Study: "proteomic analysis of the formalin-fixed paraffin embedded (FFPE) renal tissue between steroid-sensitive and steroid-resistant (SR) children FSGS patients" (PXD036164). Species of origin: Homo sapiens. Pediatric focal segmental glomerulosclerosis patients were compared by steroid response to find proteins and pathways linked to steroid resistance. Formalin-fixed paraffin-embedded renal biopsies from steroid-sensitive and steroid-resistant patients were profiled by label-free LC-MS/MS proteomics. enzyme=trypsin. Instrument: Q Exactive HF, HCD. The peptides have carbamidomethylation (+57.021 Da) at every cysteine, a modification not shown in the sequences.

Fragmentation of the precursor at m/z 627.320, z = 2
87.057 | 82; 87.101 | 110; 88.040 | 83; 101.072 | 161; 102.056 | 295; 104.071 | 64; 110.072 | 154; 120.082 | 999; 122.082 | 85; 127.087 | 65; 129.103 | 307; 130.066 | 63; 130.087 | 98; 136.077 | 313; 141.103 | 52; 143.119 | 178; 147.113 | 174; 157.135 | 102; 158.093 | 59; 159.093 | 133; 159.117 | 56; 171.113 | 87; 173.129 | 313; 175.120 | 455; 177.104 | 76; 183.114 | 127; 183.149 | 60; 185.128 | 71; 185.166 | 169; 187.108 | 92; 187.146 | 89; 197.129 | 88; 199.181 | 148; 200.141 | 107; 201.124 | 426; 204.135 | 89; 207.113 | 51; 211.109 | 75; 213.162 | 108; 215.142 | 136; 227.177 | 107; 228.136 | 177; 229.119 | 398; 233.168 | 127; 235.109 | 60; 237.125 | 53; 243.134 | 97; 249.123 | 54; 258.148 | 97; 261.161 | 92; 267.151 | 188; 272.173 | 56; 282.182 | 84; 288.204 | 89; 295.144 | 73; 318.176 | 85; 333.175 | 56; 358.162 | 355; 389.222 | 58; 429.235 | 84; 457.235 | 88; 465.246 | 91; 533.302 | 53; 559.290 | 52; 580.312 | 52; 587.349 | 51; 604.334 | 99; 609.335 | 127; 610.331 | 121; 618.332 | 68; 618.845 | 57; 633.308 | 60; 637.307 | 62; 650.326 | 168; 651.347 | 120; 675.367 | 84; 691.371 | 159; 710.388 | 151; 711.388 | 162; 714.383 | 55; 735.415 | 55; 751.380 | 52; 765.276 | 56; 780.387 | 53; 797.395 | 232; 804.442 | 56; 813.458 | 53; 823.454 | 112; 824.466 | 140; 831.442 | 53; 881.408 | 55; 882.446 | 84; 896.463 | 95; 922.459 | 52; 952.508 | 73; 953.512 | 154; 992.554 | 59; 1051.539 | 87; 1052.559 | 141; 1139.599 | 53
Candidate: [+27.9949]-SIEVFGQFNGK (confidence 85%); other (confidence 15%)
Formula: C57H84N14O18
Share of listed intensity explained: 36%
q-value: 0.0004
Protein's organism: Homo sapiens
Measured neutral mass: 1252.625 Da
Residues whose order the peaks leave open: S1-I2, G6-Q7
Identified fragments: 87.06: N immonium | 88.04: a_1 | 101.07: Q immonium | 102.06: E immonium | 120.08: F immonium | 129.10: y_1-H2O | 130.09: y_1-NH3 | 147.11: y_1 | 187.11: y_2-NH3 | 201.12: a_2 | 204.14: y_2 | 211.11: b_2-H2O | 229.12: b_2 | 318.18: y_3 | 358.16: b_3 | 429.24: a_4 | 457.24: b_4 | 465.25: y_4 | 650.33: y_6 | 797.40: y_7 | 896.46: y_8